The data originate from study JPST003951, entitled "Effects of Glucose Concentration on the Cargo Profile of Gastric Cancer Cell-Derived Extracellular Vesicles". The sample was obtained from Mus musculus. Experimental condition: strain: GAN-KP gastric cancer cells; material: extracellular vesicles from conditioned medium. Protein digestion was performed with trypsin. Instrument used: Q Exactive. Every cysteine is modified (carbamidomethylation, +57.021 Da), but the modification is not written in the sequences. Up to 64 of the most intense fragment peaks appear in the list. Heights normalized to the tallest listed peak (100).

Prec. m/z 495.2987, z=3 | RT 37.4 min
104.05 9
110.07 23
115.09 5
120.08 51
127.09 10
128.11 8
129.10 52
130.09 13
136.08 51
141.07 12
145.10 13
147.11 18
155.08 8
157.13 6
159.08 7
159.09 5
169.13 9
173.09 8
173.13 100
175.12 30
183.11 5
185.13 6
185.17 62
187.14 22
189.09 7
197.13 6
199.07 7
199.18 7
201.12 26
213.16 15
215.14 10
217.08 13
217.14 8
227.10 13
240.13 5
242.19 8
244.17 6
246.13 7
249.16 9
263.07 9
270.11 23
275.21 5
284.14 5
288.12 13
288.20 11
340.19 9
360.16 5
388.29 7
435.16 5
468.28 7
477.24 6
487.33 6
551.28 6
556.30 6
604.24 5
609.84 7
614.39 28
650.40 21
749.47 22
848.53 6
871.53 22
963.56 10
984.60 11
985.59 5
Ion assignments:
147.11 → y1 +K
275.21 → y2 +K
388.29 → y3 +L
614.39 → y5 +PE
871.53 → y8 +GSL
984.60 → y9 +L
213.16 → b2 +VI
129.10 → y1-H2O
130.09 → y1-NH3
185.17 → a2
Top hit: VIASELGSLPELKK
Conf.: 99%
Formula: C67H118N16O21; Calculated monoisotopic mass: 1482.8657 Da; Precursor error: +5.7 ppm; Intensity explained: 25%; Cleavages seen: 7 of 13; Species: Mus musculus; Observed mass: 1482.874 Da